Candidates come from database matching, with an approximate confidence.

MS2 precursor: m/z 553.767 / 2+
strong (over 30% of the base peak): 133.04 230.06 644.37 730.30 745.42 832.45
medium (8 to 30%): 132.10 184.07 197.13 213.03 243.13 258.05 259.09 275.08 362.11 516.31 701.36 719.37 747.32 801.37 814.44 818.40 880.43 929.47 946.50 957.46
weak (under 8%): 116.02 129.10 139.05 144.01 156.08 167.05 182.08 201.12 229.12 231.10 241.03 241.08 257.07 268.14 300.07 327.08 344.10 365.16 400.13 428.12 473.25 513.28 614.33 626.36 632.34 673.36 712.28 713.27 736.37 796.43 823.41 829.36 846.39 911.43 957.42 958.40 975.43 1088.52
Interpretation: C(+57.02)NSTQRVEL, 0.99
Mods: carbamidomethylation on C1
Chemical formula: C43H75N15O17S
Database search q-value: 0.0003
From protein: ATP-dependent RNA helicase cgh-1 (cgh-1, Q95YF3)
Protein's organism: Caenorhabditis elegans
Fragment annotation:
- 132.10: y1
- 133.04: a1
- 201.12: VE-CO internal
- 229.12: VE internal
- 243.13: y2-H2O
- 257.07: b2-H2O
- 258.05: b2-NH3
- 275.08: b2
- 344.10: b3-H2O
- 362.11: b3
- 365.16: b6-H2O++
- 473.25: STQR internal
- 513.28: QRVE internal
- 516.31: y4
- 626.36: y5-H2O
- 644.37: y5
- 730.30: b6-NH3
- 745.42: y6
- 747.32: b6
- 814.44: y7-H2O
- 818.40: a7
- 829.36: b7-NH3
- 832.45: y7
- 846.39: b7
- 929.47: y8-NH3
- 946.50: y8
- 957.42: b8-H2O
- 958.40: b8-NH3
- 975.43: b8

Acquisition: The sample under study is from Caenorhabditis elegans. Sample details: strain: syp-4::ha(ie29); gfp::cosa-1(meIs8); genotype: HA-tagged SYP-4, GFP-tagged COSA-1; material: meiotic nuclei from germline; time: young adult (48 hours after L1); medium: peptone-enriched nematode growth medium with E. coli OP50; treatment: bait: anti-HA antibody (SYP-4::HA); extract: anti-HA immunoprecipitation, in-gel digestion. The peptides result from digestion with chymotrypsin.